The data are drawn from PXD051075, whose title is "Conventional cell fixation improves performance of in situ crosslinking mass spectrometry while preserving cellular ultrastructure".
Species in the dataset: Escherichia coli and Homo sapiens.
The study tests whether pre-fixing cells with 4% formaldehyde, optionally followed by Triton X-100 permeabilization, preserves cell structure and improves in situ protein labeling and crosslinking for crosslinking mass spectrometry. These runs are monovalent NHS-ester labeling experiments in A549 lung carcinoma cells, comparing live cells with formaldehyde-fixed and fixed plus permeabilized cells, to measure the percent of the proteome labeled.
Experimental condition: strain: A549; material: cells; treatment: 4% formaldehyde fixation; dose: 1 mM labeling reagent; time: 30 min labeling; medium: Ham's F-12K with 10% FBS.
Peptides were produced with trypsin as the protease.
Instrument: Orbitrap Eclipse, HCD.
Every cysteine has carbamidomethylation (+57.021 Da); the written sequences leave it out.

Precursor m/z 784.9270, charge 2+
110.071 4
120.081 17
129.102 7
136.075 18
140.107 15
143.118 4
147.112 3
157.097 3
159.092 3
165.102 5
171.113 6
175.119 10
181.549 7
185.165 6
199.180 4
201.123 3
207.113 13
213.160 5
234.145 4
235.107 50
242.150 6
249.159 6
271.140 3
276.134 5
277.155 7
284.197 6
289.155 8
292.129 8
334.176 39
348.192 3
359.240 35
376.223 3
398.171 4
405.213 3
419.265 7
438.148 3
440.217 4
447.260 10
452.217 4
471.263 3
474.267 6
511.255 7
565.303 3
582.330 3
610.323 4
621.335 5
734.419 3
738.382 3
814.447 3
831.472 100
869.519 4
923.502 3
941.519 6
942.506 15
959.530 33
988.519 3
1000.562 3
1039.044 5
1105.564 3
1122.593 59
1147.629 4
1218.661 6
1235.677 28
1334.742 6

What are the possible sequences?
YAVLYQPLFDK(prop)R
Assignment confidence: 0.90

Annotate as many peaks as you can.
120.08 Imm-F
136.08 Imm-Y
143.12 int(AV-CO)
171.11 int(AV)
175.12 y1
185.17 int(VL-CO)
207.11 a2
213.16 int(VL)
235.11 b2
249.16 int(LY-CO)
277.16 int(LY)
284.20 int(AVL)
292.13 int(YQ)
334.18 b3
359.24 y2
376.22 int(VLY)
405.21 int(LYQ)
419.27 a4
447.26 b4
471.26 y7-H2O++
474.27 y3
582.33 a5
610.32 b5
621.34 y4
734.42 y5
738.38 b6
814.45 y6-NH3
831.47 y6
941.52 y7-H2O
942.51 y7-NH3
959.53 y7
1105.56 y8-NH3
1122.59 y8
1218.66 y9-NH3
1235.68 y9
1334.74 y10